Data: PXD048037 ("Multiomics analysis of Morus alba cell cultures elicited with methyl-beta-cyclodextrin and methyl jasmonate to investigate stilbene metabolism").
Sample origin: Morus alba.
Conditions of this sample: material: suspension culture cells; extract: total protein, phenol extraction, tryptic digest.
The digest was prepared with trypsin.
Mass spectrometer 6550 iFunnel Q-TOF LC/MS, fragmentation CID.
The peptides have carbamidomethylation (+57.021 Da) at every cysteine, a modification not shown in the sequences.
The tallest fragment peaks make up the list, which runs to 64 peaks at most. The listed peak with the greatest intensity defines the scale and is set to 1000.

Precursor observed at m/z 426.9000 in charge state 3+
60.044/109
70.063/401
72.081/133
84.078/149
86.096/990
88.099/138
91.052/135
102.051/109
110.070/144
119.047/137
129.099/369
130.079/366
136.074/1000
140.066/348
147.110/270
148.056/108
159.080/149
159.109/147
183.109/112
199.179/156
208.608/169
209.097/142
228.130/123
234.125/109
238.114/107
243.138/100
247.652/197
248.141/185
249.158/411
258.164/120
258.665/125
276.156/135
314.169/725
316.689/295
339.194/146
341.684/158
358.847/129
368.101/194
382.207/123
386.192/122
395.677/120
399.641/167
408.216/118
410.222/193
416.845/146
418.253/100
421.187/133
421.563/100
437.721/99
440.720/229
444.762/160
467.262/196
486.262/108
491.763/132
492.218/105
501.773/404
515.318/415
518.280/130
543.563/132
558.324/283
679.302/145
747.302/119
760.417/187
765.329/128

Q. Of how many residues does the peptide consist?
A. 10 residues.

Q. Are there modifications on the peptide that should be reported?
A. None to report.

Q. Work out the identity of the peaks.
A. 86.096 [imm(L/I)]; 136.074 [imm(Y)]; 249.158 [a(2)]; 276.156 [y(2)]; 444.762 [y(7)²⁺]; 501.773 [y(8)²⁺]; 518.280 [y(4)]; 558.324 [y(9)²⁺]; 760.417 [y(6)]

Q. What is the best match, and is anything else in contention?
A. YLNKELELEK
Estimated probability: 0.90
Alternative assignments: none

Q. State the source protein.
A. Alcohol dehydrogenase 1 (L484_000865, W9SL73, Morus notabilis), residues 366 to 375 (not unique: other genes encoding it, 1).